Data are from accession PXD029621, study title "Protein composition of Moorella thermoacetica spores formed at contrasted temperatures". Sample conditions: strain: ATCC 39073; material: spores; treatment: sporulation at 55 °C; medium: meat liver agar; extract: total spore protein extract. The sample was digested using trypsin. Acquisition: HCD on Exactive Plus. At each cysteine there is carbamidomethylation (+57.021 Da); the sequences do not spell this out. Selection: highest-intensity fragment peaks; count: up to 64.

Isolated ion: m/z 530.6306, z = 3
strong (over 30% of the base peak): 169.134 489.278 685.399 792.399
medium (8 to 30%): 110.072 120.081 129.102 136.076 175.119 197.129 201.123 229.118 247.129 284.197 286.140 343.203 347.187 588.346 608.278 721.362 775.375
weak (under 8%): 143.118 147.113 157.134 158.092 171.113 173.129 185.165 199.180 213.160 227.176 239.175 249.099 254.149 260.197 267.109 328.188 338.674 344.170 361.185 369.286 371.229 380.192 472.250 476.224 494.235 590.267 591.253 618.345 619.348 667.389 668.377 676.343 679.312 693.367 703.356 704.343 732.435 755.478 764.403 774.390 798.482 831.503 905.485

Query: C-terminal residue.
Arginine, i.e. R.

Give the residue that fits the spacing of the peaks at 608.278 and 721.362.
Taking the difference yields 113.084, in agreement with leucine or isoleucine (L/I), residue mass 113.084.

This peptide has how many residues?
A total of 15 residues.

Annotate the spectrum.
175.119 [y1]; 489.278 [y5]; 588.346 [y6]; 685.399 [y7]; 343.203 [y7^2]; 798.482 [y8]; 267.109 [b2]; 380.192 [b3]; 494.235 [b4]; 608.278 [b5]; 721.362 [b6]; 361.185 [b6^2]; 792.399 [b7]; 905.485 [b8]; 158.092 [y1-NH3]; 472.250 [y5-NH3]; 667.389 [y7-H2O]; 668.377 [y7-NH3]; 249.099 [b2-H2O]; 476.224 [b4-H2O]; 590.267 [b5-H2O]; 591.253 [b5-NH3]; 703.356 [b6-H2O]; 704.343 [b6-NH3]; 774.390 [b7-H2O]; 775.375 [b7-NH3]; 693.367 [a6]; 764.403 [a7]; 143.118 [internal-LG-CO]; 169.134 [internal-PV-CO]; 171.113 [internal-LG]; 173.129 [internal-SL-CO]; 197.129 [internal-PV]; 201.123 [internal-SL]; 254.149 [internal-PVG]; 110.072 [H immonium]

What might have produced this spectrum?
EHLNNLAIPVGSLGR
Est. probability: 99%
Other possibilities: none in contention

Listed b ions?
b2, b3, b4, b5, b6, b7 and b8.

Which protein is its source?
Nicotinate-nucleotide--dimethylbenzimidazole phosphoribosyltransferase (cobT, Q2RHR6), residues 26 to 40; it is shared, with other genes numbering 2.